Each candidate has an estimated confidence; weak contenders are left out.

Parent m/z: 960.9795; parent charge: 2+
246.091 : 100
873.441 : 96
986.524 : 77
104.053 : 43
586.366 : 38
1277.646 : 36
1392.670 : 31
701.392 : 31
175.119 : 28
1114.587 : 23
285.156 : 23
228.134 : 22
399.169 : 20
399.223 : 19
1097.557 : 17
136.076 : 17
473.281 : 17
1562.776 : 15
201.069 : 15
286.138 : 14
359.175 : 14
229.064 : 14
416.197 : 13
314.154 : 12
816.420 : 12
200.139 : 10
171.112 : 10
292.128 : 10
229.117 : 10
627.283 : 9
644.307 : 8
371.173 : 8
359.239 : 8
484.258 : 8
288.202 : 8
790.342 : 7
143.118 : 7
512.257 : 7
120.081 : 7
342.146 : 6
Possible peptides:
* MNLGLDYQLGDDINALR, 98%
Mods: none; Molecular formula: C82H133N23O28S; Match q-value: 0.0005; Neutral mass: 1919.944 Da
Assigned peaks: 104.053 imm(M), 136.076 imm(Y), 143.118 int(LG-CO), 171.112 int(LG), 175.119 y1, 200.139 int(NL-CO), 228.134 int(NL), 229.064 b2-NH3, 229.117 int(LD), 246.091 b2, 285.156 int(NLG), 286.138 int(GLD), 288.202 y2, 292.128 int(YQ), 342.146 b3-NH3, 359.175 b3, 359.239 y3, 399.169 b4-NH3, 399.223 int(LGLD), 416.197 b4, 473.281 y4, 512.257 b5-NH3, 586.366 y5, 627.283 b6-NH3, 644.307 b6, 701.392 y6, 790.342 b7-NH3, 816.420 y7, 873.441 y8, 986.524 y9, 1097.557 y10-NH3, 1114.587 y10, 1277.646 y11, 1392.670 y12, 1562.776 y14

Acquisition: The proteins underwent trypsin digestion. The data come from Q Exactive. Fragments with a clear isotope pattern were recalculated as singly charged ions.